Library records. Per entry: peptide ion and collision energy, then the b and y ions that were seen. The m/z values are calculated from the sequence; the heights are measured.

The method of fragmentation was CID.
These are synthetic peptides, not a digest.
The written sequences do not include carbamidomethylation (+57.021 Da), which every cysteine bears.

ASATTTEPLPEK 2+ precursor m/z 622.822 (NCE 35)
> 230.114/220 b3
> 276.155/330 y2
> 331.161/1208 b4
> 373.208/6811 y3
> 407.221/439 y7^2
> 432.209/1867 b5
> 457.745/659 y8^2
> 486.292/769 y4
> 508.269/2307 y9^2
> 533.257/1538 b6
> 543.787/1977 y10^2
> 583.345/9779 y5
> 587.304/9999 y11^2
> 662.299/1977 b7
> 712.388/3625 y6
> 759.352/439 b8
> 813.435/6264 y7
> 872.436/5053 b9
> 914.483/4943 y8
> 969.489/220 b10
> 1015.531/3186 y9
> 1086.568/1208 y10
> 1098.531/879 b11

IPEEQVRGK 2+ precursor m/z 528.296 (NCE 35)
> 211.144/200 b2
> 340.187/100 b3
> 360.235/200 y3
> 423.227/300 y7^2
> 459.304/300 y4
> 469.229/200 b4
> 471.754/9999 y8^2
> 587.362/400 y5
> 597.288/100 b5
> 716.405/600 y6
> 845.448/700 y7
> 942.500/300 y8

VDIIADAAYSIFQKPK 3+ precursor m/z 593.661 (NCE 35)
> 186.634/100 y3^2
> 215.103/800 b2
> 244.166/200 y2
> 328.187/800 b3
> 424.255/100 y7^2
> 441.271/300 b4
> 576.824/300 y10^2
> 634.338/700 y11^2
> 669.856/6000 y12^2
> 726.398/6699 y13^2
> 768.409/500 b14^2
> 769.409/200 b8
> 782.940/9999 y14^2
> 840.454/2800 y15^2

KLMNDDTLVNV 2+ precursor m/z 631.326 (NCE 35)
> 232.129/3537 y2
> 242.186/122 b2
> 331.198/975 y3
> 373.227/366 b3
> 444.282/366 y4
> 466.231/488 b8^2
> 487.270/366 b4
> 515.766/2805 b9^2
> 545.329/244 y5
> 572.787/3659 b10^2
> 602.297/366 b5
> 717.324/366 b6
> 818.371/488 b7
> 889.426/366 y8
> 931.455/3049 b8
> 1030.524/9999 b9
> 1144.567/366 b10

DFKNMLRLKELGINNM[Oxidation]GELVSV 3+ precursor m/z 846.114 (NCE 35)
> 573.826/200 b9^2
> 638.348/200 b10^2
> 694.890/400 b11^2
> 723.400/600 b12^2
> 749.365/100 b6
> 750.370/200 y7
> 759.895/200 y14^2
> 779.942/1100 b13^2
> 816.437/200 y15^2
> 864.413/100 y8
> 893.985/200 b15^2
> 894.488/300 y16^2
> 951.030/100 y17^2
> 967.503/500 b16^2
> 978.456/300 y9
> 996.014/100 b17^2
> 1016.550/100 y18^2
> 1018.550/100 b8
> 1060.535/2600 b18^2
> 1073.572/700 y19^2
> 1117.077/5898 b19^2
> 1137.619/200 y20^2
> 1148.562/200 y11
> 1166.611/9999 b20^2
> 1210.127/600 b21^2
> 1211.153/400 y21^2

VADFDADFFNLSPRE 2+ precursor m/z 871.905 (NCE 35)
> 286.140/200 b3
> 304.162/200 y2
> 401.214/5297 y3
> 433.208/300 b4
> 488.246/9999 y4
> 548.235/600 b5
> 601.330/1899 y5
> 619.272/500 b6
> 715.373/3401 y6
> 729.338/200 y12^2
> 734.299/1000 b7
> 786.852/100 y13^2
> 798.378/700 b14^2
> 862.442/1800 y7
> 881.368/600 b8
> 1009.510/1800 y8
> 1028.436/1800 b9
> 1124.537/1999 y9
> 1142.479/1000 b10
> 1195.574/1400 y10
> 1255.563/6601 b11
> 1310.601/1100 y11
> 1342.595/3601 b12
> 1457.670/200 y12
> 1572.697/200 y13

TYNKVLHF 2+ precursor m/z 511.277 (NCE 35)
> 166.086/1860 y1
> 254.132/233 b4^2
> 265.118/4419 b2
> 303.145/3488 y2
> 303.666/698 b5^2
> 322.200/698 y5^2
> 379.161/5346 b3
> 416.229/1860 y3
> 428.737/9999 b7^2
> 460.753/2558 y7^2
> 606.325/1628 b5
> 643.393/2093 y5
> 719.409/3022 b6
> 757.436/9301 y6
> 856.468/2093 b7

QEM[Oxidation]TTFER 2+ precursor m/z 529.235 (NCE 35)
> 175.119/2700 y1
> 258.108/1000 b2
> 276.642/300 y4^2
> 304.162/5000 y2
> 327.166/300 y5^2
> 400.684/3701 y6^2
> 405.144/400 b3
> 451.230/9999 y3
> 465.205/1100 y7^2
> 506.192/600 b4
> 552.278/6098 y4
> 607.239/300 b5
> 653.325/6098 y5
> 754.308/300 b6
> 800.361/2500 y6
> 883.350/700 b7
> 929.403/800 y7

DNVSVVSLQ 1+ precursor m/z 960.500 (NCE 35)
> 329.146/123 b3
> 446.261/864 y4
> 515.246/494 b5
> 545.329/247 y5
> 614.314/2839 b6
> 632.361/494 y6
> 701.346/2469 b7
> 731.430/247 y7
> 814.430/9999 b8
> 845.473/247 y8

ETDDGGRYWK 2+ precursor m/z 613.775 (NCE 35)
> 231.098/400 b2
> 333.192/900 y2
> 346.124/300 b3
> 355.193/100 y5^2
> 383.703/9999 y6^2
> 441.217/9101 y7^2
> 447.683/100 b8^2
> 461.151/1500 b4
> 496.255/1000 y3
> 498.730/3501 y8^2
> 518.173/600 b5
> 540.723/800 b9^2
> 549.254/4599 y9^2
> 575.194/200 b6
> 652.357/200 y4
> 709.378/700 y5
> 731.295/600 b7
> 766.399/8700 y6
> 881.426/2900 y7
> 894.359/800 b8
> 996.453/1500 y8
> 1080.438/2300 b9
> 1097.501/200 y9

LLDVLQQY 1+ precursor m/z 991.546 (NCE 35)
> 310.140/400 y2
> 342.202/500 b3
> 438.198/1300 y3
> 441.271/1400 b4
> 551.282/1300 y4
> 554.355/2199 b5
> 650.351/500 y5
> 682.413/5200 b6
> 765.378/1000 y6
> 810.472/9999 b7

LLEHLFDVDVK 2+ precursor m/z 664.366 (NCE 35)
> 227.175/500 b2
> 246.181/4899 y2
> 356.218/200 b3
> 361.208/700 y3
> 434.732/100 b7^2
> 460.277/4399 y4
> 486.761/2600 y8^2
> 493.277/1400 b4
> 551.282/3000 y9^2
> 575.304/1200 y5
> 591.314/100 b10^2
> 606.361/5600 b5
> 607.824/4199 y10^2
> 722.372/5000 y6
> 753.429/900 b6
> 835.456/3501 y7
> 868.456/5600 b7
> 967.525/1400 b8
> 972.515/2600 y8
> 1082.552/9999 b9
> 1101.557/1800 y9
> 1181.620/1899 b10